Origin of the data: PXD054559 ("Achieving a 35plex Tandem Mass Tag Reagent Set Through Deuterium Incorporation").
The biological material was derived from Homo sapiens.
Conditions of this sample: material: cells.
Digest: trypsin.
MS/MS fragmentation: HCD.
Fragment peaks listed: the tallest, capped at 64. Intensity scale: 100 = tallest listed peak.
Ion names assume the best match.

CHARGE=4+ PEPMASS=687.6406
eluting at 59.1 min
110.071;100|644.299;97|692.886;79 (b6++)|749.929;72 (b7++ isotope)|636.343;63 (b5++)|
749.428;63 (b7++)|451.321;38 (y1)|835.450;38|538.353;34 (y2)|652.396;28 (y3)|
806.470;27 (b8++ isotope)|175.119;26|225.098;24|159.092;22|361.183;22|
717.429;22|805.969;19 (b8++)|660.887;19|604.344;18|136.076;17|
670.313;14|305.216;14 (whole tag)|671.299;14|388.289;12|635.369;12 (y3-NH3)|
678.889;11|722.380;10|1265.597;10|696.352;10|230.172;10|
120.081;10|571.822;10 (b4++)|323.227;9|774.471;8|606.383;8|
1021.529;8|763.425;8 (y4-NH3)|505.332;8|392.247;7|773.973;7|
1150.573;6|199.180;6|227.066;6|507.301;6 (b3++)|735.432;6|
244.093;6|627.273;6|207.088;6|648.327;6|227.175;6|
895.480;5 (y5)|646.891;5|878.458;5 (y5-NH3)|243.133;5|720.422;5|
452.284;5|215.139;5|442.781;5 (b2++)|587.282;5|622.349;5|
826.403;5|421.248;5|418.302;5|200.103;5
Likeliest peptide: [TMTpro]-K[TMTpro]M[Oxidation]EEEILLLEDQNSK[TMTpro] (confidence 0.99)
Modified residues: a TMTpro tag on the N-terminus, a TMTpro tag on K1, oxidation on M2 and a TMTpro tag on K15; Error: +3.2 ppm; Backbone bonds with an ion: 11 of 14; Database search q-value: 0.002; Protein match: Myosin-10 (MYH10, P35580); Position in protein: 982-996; Species: Homo sapiens; Order not fixed by the main ion series: K1-M2, L9-E10, D11-Q12